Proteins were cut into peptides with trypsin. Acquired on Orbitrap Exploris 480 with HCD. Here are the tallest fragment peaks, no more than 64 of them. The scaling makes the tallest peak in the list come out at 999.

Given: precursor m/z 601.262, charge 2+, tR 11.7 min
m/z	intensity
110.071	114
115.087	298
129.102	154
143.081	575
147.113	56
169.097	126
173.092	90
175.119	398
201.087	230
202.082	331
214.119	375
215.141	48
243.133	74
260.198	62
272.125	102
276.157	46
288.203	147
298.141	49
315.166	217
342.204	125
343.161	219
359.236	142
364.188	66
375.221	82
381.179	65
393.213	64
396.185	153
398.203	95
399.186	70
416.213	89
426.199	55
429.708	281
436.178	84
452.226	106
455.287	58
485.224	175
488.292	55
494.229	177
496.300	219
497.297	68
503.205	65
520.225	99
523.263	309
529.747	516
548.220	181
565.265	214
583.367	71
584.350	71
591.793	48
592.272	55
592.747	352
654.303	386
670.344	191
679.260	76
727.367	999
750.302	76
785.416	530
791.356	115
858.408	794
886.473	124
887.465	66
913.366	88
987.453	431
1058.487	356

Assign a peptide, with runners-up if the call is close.
[Gln->pyro-Glu]-QGQNHMAYNR (99%)

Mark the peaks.
H immonium at 110.071, y1 at 175.119, y6 2+ at 396.185, y3 at 452.226, a5 at 520.225, y4 at 523.263, b5 at 548.220, precursor-NH3 2+ at 592.747, y5 at 654.303, b6 at 679.260, b7 at 750.302, y6 at 791.356, b8 at 913.366

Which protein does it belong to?
4Fe-4S ferredoxin iron-sulfur binding domain-containing protein (Celly_1857, F0RCI3, Cellulophaga lytica), residues 890 to 899.

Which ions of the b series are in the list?
b5, b6, b7 and b8.

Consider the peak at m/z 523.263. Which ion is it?
m/z 523.263 is due to y4, that is, the last 4 residues (AYNR), charge 1+.

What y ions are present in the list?
y1, y3, y4, y5 and y6.